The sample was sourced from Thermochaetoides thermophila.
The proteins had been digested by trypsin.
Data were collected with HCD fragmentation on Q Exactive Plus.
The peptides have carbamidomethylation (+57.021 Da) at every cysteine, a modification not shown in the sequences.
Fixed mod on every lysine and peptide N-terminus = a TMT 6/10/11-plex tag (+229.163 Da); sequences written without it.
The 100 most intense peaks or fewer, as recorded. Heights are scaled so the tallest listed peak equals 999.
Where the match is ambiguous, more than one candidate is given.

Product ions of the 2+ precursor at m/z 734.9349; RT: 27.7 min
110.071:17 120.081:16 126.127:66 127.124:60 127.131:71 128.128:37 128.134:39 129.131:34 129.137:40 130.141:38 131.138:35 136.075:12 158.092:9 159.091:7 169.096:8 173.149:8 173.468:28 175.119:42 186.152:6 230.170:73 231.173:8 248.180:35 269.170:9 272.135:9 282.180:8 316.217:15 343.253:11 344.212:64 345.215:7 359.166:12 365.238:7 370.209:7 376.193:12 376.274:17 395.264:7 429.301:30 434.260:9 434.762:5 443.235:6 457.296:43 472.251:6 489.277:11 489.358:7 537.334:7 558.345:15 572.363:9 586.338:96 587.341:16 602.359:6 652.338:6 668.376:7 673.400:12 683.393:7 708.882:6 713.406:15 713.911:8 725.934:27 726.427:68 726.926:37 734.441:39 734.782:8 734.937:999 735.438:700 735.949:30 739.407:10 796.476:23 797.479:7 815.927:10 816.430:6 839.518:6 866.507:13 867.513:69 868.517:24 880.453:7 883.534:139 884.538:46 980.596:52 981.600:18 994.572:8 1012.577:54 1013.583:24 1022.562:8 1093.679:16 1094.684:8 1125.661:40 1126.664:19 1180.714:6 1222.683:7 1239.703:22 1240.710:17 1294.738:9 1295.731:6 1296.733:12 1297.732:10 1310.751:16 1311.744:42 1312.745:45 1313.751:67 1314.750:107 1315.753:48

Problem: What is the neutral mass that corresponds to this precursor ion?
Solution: 1467.855 Da, obtained as 2 × (m/z − 1.00728).

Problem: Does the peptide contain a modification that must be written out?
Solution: Nope.

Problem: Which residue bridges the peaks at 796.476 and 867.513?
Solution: It works out to 71.037, which fits alanine (A) (residue mass 71.037).

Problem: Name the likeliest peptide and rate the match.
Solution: NIEPLAIISNR, 0.99

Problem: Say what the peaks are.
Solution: y1 175.119, y3 376.193, y4 489.277, y5 602.359, y6 673.400, y8 883.534, y9 1012.577, y10 1125.661, b1 344.212, b2 457.296, b3 586.338, b4 683.393, b5 796.476, b6 867.513, b7 980.596, b8 1093.679, b9 1180.714, y1-NH3 158.092, y2-NH3 272.135, y3-NH3 359.166, y4-NH3 472.251, y8-NH3 866.507, y9-H2O 994.572, a1 316.217, a2 429.301, a3 558.345, a6 839.518, parent-H2O++ 725.934, parent-NH3++ 726.427, parent++ 734.937, internal-PLA 282.180, internal-PLAI 395.264, cleaved tag 230.170, tag reporter 126.127, tag reporter 127.124, tag reporter 127.131, tag reporter 128.128, tag reporter 128.134, tag reporter 129.131, tag reporter 129.137, tag reporter 130.141, tag reporter 131.138, cleaved tag M+1 231.173, b1 M+1 345.215, b3 M+1 587.341, parent-NH3++ M+1 726.926, parent++ M+1 735.438, b5 M+1 797.479, b6 M+1 868.517, y8 M+1 884.538, b7 M+1 981.600, y9 M+1 1013.583, b8 M+1 1094.684, y10 M+1 1126.664